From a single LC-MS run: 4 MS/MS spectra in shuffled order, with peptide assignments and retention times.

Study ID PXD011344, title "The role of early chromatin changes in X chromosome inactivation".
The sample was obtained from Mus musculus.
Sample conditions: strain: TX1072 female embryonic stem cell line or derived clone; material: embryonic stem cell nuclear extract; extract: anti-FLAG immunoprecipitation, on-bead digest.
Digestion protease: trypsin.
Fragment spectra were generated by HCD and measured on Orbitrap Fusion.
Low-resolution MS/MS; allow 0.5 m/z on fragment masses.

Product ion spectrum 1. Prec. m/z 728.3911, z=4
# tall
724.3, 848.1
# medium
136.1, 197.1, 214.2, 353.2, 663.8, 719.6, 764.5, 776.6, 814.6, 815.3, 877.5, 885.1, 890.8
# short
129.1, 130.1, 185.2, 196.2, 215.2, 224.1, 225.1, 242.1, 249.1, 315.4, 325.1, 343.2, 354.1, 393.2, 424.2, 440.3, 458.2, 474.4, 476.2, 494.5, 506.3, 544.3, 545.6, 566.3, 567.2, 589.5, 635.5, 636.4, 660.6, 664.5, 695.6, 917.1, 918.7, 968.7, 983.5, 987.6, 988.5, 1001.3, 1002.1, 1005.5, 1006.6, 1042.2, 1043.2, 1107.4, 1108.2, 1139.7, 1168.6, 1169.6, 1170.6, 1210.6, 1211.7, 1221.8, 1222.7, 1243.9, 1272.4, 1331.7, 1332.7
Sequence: QLQVDLQILRDEKYYQLEELAFR (prob. 99%)
Peak annotations: y20+++ at 848.1, y21+++ at 890.8, y18+++ at 776.6, b3-NH3 at 353.2, y6 at 764.5, y7 at 877.5, y3++ at 197.1, imm. Y at 136.1, a2 at 214.2, y5 at 635.5, b2 at 242.1, y8 at 1005.5, b2-NH3 at 225.1, y4 at 506.3, y9 at 1168.6, y3 at 393.2, y5 13C at 636.4, y19++ at 1221.8, y9 13C at 1169.6, y8 13C at 1006.6, b3-NH3 13C at 354.1, b2-H2O at 224.1, b5-H2O at 566.3, y10 at 1331.7, y10 13C at 1332.7
Eluted at 89.0 min

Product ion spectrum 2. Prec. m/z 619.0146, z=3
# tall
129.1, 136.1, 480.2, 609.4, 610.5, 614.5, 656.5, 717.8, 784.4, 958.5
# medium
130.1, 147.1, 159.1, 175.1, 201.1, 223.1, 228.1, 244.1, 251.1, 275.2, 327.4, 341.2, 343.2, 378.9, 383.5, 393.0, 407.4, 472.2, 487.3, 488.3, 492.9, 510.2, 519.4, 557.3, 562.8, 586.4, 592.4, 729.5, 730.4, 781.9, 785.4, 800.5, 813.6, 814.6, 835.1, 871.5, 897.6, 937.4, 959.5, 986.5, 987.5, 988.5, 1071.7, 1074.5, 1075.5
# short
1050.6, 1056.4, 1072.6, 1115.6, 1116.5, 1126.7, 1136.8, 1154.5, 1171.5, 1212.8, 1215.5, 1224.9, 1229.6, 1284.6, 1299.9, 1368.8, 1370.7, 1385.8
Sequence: VREAQSLISAAIEPDKK (prob. 99%)
Peak annotations: b7 at 784.4, y9 at 958.5, y9++ at 480.2, y4 at 487.3, y7 or y15++ at 800.5, b7 13C at 785.4, b10-H2O++ at 519.4, y9 13C at 959.5, b8 at 897.6, y6 at 729.5, b9++ at 492.9, y2 at 275.2, y16+++ at 586.4, b15-H2O++ at 781.9, y8 at 871.5, y1 at 147.1, b7++ at 393.0, y4 13C at 488.3, a2 at 228.1, y10 at 1071.7, b11 at 1126.7, y10 13C at 1072.6, b13 at 1368.8
Eluted at 31.3 min

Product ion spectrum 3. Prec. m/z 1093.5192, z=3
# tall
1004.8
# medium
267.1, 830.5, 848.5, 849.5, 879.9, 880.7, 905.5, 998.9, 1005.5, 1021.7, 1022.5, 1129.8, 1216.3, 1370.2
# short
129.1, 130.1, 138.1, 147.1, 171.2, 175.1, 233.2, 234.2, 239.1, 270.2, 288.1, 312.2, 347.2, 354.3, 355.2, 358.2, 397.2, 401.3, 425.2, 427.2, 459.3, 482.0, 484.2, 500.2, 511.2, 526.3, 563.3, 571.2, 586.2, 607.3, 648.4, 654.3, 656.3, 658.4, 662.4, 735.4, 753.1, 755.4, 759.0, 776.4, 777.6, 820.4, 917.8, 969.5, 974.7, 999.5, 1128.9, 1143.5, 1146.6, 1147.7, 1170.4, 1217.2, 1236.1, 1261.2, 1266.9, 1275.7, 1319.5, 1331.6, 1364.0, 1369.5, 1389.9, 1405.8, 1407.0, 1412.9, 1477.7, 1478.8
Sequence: KSTETTSIPEQEPMEIDSEAAVENVSELSK (prob. 99%)
Peak annotations: y9 at 1004.8, b8 at 848.5, y22++ at 1216.3, b8 13C at 849.5, b8-H2O at 830.5, y8 at 905.5, y18++ at 974.7, y11 at 1146.6, y5 at 563.3, b12 at 1331.6, y11 13C at 1147.7, y7 at 776.4, b7 at 735.4, y12 at 1275.7, y1-H2O at 129.1, y2 at 234.2, y3 at 347.2, y6 at 662.4, y4-NH3 at 459.3, y1 at 147.1, y14 at 1477.7, y14 13C at 1478.8, b6 at 648.4
Eluted at 66.3 min

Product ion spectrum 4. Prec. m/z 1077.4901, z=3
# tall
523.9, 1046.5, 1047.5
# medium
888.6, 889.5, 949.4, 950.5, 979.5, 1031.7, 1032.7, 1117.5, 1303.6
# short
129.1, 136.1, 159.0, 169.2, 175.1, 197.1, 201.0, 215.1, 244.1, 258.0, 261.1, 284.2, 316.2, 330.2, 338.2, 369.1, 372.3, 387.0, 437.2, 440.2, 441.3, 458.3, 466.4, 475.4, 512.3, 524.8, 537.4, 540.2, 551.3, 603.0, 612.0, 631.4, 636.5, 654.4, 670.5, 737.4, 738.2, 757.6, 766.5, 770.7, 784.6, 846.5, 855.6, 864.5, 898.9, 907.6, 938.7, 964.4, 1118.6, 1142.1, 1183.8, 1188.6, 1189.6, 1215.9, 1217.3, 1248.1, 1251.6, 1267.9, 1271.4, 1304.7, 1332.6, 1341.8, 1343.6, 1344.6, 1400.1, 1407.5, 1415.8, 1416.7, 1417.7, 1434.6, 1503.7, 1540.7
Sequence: MESGYESSERNSSSPVSLDAAPPDSVNVYR (prob. 99%)
Peak annotations: y9 at 1046.5, y9++ at 523.9, y9 13C at 1047.5, y10 at 1117.5, y8 at 949.4, y25+++ at 888.6, y12 at 1303.6, y8 13C at 950.5, y12 13C at 1304.7, y6 at 737.4, y11 at 1188.6, b18++ at 964.4, y10 13C at 1118.6, b2 at 261.1, b16++ at 864.5, y6 13C at 738.2, y11 13C at 1189.6, y3 at 437.2, y4 at 551.3, y1 at 175.1, a5 at 540.2, imm. Y at 136.1, y2 at 338.2
Eluted at 52.8 min